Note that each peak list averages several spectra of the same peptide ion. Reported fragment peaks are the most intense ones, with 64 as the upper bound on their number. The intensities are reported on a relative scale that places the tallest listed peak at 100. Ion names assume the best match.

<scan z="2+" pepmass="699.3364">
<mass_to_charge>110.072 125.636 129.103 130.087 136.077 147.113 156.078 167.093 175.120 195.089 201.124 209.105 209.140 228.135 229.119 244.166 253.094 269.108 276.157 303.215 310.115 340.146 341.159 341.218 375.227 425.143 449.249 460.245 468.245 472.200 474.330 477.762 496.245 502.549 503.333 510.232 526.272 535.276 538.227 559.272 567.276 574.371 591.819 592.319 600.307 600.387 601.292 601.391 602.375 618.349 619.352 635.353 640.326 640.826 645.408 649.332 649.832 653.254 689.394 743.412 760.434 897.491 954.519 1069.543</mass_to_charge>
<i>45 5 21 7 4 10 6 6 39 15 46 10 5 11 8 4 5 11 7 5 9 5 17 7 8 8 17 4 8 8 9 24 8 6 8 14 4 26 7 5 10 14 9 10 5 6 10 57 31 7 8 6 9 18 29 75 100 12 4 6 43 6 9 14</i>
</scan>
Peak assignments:
  175.120 y1
  303.215 y2
  503.333 y4
  574.371 y5
  645.408 y6
  760.434 y7
  897.491 y8
  449.249 y8++
  954.519 y9
  477.762 y9++
  1069.543 y10
  535.276 y10++
  591.819 y11++
  743.412 y7-NH3
  526.272 y10-H2O++
  310.115 int DGH
  425.143 int DGHD
  110.072 immonium H
  592.319 y11++ M+1
Peptide: [+100.0160]-DIDGHDAASIKR
Posterior probability: 99%
Mods: succinylation on the N-terminus
Formula: C57H92N18O23
Calculated mass: 1396.6583 Da
Matched intensity: 33%
Cleavages seen: 10 of 11
Order not shown by the fragments: S9-I10

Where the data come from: Organism of origin: Escherichia coli. Which fragmentation method? HCD.